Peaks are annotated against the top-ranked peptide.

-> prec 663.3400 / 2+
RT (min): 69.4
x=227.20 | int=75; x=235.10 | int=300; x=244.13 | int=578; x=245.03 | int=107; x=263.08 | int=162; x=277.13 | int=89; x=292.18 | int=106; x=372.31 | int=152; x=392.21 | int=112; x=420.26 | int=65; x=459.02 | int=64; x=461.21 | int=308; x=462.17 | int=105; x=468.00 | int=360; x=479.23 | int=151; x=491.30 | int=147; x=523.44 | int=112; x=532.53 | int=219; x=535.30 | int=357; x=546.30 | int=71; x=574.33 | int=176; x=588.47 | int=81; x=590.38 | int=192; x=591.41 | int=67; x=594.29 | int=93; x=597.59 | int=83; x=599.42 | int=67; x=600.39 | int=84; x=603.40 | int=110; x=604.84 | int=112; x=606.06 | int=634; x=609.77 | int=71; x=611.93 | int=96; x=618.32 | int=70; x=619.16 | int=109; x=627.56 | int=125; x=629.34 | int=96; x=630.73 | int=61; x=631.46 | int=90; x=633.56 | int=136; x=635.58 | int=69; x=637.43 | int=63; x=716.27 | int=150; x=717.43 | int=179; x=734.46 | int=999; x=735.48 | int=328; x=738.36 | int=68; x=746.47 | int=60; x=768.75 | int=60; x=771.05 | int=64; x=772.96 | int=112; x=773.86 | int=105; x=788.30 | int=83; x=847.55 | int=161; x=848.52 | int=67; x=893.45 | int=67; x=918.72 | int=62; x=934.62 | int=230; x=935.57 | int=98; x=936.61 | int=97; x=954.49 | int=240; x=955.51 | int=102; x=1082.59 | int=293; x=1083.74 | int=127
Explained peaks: y2 +PQ 244.13, y3 +K 372.31, y4 +Y 535.30, y6 +AK 734.46, y7 +I 847.55, y8 +S 934.62, y8²⁺ 468.00, y9²⁺ +E 532.53, y10²⁺ +F 606.06, b2 +DF 263.08, b3 +E 392.21, b4 +S 479.23, b8 954.49, b9 +K 1082.59, b10²⁺ +P 590.38, y2-NH3 227.20, y6-NH3 717.43, b4-H2O 461.21, b5-H2O 574.33, a2 235.10, b4-H2O 13C 462.17, y6 13C 735.48, y7 13C 848.52, y8 13C 935.57, b8 13C 955.51, b9 13C 1083.74
Shortlist:
1. DFESIAKYKPQ: confident, 99%
PTMs: none
Calculated mass: 1324.6663 Da
Mass error: -0.7 ppm
Intensity explained: 67%
Cleavages seen: 9 of 10
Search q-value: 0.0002
Protein: Transaldolase (tal1, O42700)
Taxon: Schizosaccharomyces pombe
Measured neutral mass: 1324.665 Da

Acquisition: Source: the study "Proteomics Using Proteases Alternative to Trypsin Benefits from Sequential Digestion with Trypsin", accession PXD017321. The sample was taken from Schizosaccharomyces pombe OY26. The sample: strain: oy26; material: whole cell lysate; extract: in-gel digest with AspN. Peptides were produced with Asp-N as the protease. Instrument and fragmentation method: LTQ Orbitrap Elite, CID. Fragments were measured at unit resolution, so match them within 0.5 m/z.